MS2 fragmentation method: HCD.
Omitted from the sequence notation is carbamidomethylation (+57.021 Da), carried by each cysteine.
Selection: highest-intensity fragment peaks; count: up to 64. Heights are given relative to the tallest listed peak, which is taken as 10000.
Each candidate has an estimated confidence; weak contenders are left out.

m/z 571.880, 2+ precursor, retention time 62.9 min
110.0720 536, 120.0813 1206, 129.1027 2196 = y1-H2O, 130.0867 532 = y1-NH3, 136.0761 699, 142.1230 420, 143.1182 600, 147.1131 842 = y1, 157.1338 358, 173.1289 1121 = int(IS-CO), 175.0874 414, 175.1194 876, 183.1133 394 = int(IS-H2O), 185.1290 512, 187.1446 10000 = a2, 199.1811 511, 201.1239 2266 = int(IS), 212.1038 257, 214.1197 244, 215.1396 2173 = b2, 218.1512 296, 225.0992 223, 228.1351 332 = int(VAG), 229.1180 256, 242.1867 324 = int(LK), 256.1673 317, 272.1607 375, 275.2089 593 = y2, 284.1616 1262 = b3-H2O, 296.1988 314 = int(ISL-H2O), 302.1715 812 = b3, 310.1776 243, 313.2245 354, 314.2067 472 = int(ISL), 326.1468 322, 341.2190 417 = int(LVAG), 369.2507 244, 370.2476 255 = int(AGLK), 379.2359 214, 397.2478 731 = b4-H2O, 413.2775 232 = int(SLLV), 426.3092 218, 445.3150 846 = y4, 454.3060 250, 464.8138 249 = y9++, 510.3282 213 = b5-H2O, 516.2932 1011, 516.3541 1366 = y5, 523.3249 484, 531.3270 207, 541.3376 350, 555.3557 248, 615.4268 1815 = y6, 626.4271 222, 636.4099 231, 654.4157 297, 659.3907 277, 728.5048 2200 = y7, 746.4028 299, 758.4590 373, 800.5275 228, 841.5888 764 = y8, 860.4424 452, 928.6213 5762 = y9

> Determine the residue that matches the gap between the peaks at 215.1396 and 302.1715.
Gap: 87.0319 | Match: serine (S) | Residue mass: 87.0320

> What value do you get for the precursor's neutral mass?
It comes to 1141.745 Da, via (m/z − 1.00728) × 2.

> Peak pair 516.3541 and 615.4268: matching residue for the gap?
The step is 99.0727; valine (V) has residue mass 99.0684 and matches it.

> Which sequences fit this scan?
#1 TISLLVAGLKK, probability 99%

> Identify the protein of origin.
Cytoplasmic dynein 1 heavy chain 1 (DYNC1H1, Q14204), residues 800 to 810.